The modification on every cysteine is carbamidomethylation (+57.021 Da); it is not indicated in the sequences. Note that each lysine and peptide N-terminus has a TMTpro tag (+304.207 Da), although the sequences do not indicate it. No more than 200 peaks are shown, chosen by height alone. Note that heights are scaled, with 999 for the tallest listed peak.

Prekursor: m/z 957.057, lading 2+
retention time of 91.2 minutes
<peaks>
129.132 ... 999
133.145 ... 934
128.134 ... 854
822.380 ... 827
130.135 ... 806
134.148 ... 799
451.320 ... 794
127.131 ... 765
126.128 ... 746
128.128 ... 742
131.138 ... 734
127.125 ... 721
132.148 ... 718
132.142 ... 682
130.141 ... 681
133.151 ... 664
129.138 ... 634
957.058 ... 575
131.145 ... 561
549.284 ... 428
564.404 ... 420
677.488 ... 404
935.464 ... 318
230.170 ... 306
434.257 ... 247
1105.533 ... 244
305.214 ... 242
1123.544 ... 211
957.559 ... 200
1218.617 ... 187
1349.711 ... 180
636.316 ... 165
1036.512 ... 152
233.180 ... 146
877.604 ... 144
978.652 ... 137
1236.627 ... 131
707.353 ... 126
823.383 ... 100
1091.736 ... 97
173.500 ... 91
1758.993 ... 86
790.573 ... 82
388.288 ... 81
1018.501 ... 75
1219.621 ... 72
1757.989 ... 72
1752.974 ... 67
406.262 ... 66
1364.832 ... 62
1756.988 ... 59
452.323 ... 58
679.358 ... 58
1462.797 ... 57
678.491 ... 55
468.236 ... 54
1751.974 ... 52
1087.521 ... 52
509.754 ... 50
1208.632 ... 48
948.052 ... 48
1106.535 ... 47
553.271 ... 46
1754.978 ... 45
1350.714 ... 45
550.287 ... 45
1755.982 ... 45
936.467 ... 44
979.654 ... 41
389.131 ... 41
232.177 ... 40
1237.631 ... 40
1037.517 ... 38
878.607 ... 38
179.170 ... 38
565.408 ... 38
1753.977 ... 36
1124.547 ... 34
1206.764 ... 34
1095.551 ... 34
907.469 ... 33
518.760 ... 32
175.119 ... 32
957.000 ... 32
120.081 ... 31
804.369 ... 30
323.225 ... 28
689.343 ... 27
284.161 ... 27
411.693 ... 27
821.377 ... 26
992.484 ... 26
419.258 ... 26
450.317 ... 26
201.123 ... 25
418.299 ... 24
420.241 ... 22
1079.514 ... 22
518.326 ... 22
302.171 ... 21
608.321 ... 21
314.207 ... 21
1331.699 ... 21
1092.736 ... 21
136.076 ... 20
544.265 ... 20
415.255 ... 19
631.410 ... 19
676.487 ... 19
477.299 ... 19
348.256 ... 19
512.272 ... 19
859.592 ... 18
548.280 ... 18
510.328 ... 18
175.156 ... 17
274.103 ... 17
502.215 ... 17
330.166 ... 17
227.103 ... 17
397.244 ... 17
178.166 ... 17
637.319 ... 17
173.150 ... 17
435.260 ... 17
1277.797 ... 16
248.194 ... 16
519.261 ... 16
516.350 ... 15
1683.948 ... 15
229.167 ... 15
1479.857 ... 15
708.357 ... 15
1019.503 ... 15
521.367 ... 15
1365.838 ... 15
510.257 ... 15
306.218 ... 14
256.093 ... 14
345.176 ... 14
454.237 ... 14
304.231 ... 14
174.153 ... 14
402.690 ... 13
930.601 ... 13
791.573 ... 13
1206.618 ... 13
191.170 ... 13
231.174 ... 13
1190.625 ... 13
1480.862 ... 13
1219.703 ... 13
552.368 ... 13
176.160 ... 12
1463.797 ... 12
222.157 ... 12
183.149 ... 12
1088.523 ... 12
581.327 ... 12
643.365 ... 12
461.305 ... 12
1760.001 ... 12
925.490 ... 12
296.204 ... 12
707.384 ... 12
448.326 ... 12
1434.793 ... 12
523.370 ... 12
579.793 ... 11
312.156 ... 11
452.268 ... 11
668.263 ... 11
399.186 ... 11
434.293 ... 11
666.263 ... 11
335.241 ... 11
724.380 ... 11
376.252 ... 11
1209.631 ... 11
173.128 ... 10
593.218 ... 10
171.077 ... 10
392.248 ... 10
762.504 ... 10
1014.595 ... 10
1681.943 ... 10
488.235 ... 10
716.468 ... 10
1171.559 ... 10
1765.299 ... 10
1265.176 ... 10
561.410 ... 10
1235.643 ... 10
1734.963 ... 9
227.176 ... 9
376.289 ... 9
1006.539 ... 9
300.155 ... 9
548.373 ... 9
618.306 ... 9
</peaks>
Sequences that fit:
  EDSADITSILLK (99%)
Formula: C72[13C]14H147N15[15N]4O28
Share of listed intensity explained: 88%
Bonds covered: 11 of 11
Residues whose order the peaks leave open: none
Labelled peaks:
126.128 → reporter
127.125 → reporter
127.131 → reporter
128.128 → reporter
128.134 → reporter
129.132 → reporter
129.138 → reporter
130.135 → reporter
130.141 → reporter
131.138 → reporter
131.145 → reporter
132.142 → reporter
132.148 → reporter
133.145 → reporter
133.151 → reporter
134.148 → reporter
173.128 → internal SI-CO
201.123 → internal SI
227.176 → internal IL
256.093 → internal DSA-H2O
274.103 → internal DSA
284.161 → internal ITS-H2O
300.155 → internal ADI
302.171 → internal ITS
305.214 → whole tag
306.218 → whole tag isotope
312.156 → internal DIT-H2O
314.207 → internal SIL
330.166 → internal DIT
389.131 → internal DSAD
406.262 → a1
415.255 → internal ITSI
434.257 → b1
434.293 → y1-NH3
435.260 → b1 isotope
451.320 → y1
452.323 → y1 isotope
549.284 → b2
550.287 → b2 isotope
564.404 → y2
565.408 → y2 isotope
608.321 → a3
618.306 → b3-H2O
636.316 → b3
637.319 → b3 isotope
677.488 → y3
678.491 → y3 isotope
679.358 → a4
689.343 → b4-H2O
707.353 → b4
708.357 → b4 isotope
790.573 → y4
791.573 → y4 isotope
804.369 → b5-H2O
822.380 → b5
823.383 → b5 isotope
859.592 → y5-H2O
877.604 → y5
878.607 → y5 isotope
907.469 → a6
935.464 → b6
936.467 → b6 isotope
948.052 → precursor-H2O^2+
957.058 → precursor^2+
957.559 → precursor^2+ isotope
978.652 → y6
979.654 → y6 isotope
1018.501 → b7-H2O
1019.503 → b7-H2O isotope
1036.512 → b7
1037.517 → b7 isotope
1091.736 → y7
1092.736 → y7 isotope
1095.551 → a8
1105.533 → b8-H2O
1106.535 → b8-H2O isotope
1123.544 → b8
1124.547 → b8 isotope
1206.764 → y8
1208.632 → a9
1209.631 → a9 isotope
1218.617 → b9-H2O
1219.621 → b9-H2O isotope
1236.627 → b9
1237.631 → b9 isotope
1277.797 → y9
1331.699 → b10-H2O
1349.711 → b10
1350.714 → b10 isotope
1364.832 → y10
1365.838 → y10 isotope
1434.793 → a11
1462.797 → b11
1463.797 → b11 isotope
1479.857 → y11
1480.862 → y11 isotope

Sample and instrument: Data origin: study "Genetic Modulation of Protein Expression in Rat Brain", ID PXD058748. Sample: Rattus norvegicus. Sample details: material: whole brain. Digestion protease: trypsin. Data were collected with HCD fragmentation on Orbitrap Fusion.